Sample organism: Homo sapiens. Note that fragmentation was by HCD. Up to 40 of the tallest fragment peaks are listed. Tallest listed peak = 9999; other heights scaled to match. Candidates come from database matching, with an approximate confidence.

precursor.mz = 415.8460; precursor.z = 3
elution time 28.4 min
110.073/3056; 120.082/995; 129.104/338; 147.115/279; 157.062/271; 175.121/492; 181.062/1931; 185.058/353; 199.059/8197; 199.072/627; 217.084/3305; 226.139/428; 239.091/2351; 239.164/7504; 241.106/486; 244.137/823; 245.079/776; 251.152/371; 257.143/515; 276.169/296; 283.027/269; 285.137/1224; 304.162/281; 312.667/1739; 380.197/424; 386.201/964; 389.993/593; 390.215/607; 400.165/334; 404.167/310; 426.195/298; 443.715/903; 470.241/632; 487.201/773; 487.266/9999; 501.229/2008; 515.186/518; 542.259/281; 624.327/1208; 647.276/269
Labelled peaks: 110.073 (imm. H) | 120.082 (imm. F) | 175.121 (y1) | 217.084 (a2) | 244.137 (y4++) | 245.079 (b2) | 257.143 (FH-CO internal) | 276.169 (y2) | 285.137 (FH internal) | 312.667 (y5++) | 386.201 (y6++) | 390.215 (y3) | 400.165 (DFH internal) | 443.715 (y7++) | 470.241 (y4-NH3) | 487.266 (y4) | 501.229 (y8++) | 624.327 (y5)
Peptide candidates:
- DEDDFHPNTR (99%)
Chemical formula: C51H72N16O21; Monoisotopic mass: 1244.5058 Da; Taxon: Homo sapiens; Order not shown by the fragments: D1-E2